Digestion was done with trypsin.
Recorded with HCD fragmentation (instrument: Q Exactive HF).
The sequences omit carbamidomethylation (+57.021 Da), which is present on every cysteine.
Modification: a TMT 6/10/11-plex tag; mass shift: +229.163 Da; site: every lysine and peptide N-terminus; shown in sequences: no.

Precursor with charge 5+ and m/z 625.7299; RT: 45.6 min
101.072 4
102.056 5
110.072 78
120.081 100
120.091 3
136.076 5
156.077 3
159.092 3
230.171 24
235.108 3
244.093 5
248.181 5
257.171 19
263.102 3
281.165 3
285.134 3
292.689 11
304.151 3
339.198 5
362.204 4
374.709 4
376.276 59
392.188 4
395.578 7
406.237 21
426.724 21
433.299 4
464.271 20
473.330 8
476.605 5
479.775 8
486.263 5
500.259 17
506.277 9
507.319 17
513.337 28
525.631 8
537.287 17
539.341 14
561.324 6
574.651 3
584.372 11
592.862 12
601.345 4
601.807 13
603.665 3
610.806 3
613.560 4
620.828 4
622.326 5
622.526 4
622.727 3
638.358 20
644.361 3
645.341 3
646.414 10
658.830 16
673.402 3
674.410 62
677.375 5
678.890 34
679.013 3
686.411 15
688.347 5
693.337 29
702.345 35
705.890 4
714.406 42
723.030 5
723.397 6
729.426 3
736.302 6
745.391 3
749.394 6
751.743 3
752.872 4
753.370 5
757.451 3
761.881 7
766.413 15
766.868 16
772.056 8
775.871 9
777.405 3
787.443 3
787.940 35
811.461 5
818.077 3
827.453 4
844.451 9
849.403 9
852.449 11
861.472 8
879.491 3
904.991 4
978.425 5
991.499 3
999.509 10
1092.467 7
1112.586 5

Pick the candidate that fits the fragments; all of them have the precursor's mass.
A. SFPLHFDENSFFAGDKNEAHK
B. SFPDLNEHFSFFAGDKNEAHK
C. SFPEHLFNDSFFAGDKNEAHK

Answer: A

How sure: 0.99
Assigned peaks:
376.276: y1
513.337: y2
257.171: y2++
584.372: y3
292.689: y3++
827.453: y5
592.862: y6++
395.578: y6+++
678.890: y8++
714.406: y9++
476.605: y9+++
787.940: y10++
525.631: y10+++
861.472: y11++
574.651: y11+++
904.991: y12++
603.665: y12+++
723.030: y15+++
772.056: y16+++
464.271: b2
561.324: b3
674.410: b4
811.461: b5
406.237: b5++
479.775: b6++
537.287: b7++
601.807: b8++
658.830: b9++
702.345: b10++
775.871: b11++
849.403: b12++
705.890: y9-NH3++
693.337: b10-H2O++
766.868: b11-H2O++
646.414: a4
622.326: parent-NH3^5
235.108: int SF
244.093: int EN
263.102: int FD
285.134: int HF
644.361: int GDKN
102.056: imm E
110.072: imm H
120.081: imm F
230.171: intact tag
622.526: parent-NH3^5 iso1
622.727: parent-NH3^5 iso2